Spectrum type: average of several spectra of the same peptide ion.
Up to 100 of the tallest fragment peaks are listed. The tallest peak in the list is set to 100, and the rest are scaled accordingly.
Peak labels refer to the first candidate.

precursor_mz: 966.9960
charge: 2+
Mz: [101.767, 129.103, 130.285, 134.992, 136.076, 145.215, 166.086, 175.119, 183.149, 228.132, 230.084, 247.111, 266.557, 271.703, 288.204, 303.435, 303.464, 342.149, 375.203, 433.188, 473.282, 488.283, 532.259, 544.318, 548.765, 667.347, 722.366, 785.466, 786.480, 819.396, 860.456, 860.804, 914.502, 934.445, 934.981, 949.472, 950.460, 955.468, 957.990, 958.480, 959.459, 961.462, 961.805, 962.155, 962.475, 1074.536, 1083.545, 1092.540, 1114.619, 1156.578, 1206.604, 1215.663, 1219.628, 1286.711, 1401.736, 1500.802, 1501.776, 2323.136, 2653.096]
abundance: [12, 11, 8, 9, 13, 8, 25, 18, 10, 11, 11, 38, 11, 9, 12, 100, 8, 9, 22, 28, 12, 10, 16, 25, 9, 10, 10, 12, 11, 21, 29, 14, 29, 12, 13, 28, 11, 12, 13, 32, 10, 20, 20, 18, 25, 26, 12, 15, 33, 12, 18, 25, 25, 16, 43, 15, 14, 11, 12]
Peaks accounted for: 175.119 y1, 288.204 y2, 473.282 y4, 544.318 y5, 785.466 y7, 914.502 y8, 1114.619 y10, 1215.663 y11, 1286.711 y12, 1401.736 y13, 1500.802 y14, 247.111 b2, 433.188 b3, 532.259 b4, 957.990 precursor-H2O^2, 958.480 precursor-NH3^2, 786.480 y7 iso1
Top hit: VM(ox)WVDATSIEQIANALR
Probability: 99%
Mods: oxidation on M2 | Matched intensity: 35% | Source protein: Vitamin B12-binding protein (btuF, P37028) | Position in protein: 104-120 | Order taken from the database: V1-M2, S8-I9, Q11-I12, N14-A15

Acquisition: Sample source (organism): Escherichia coli. Dissociation method: HCD.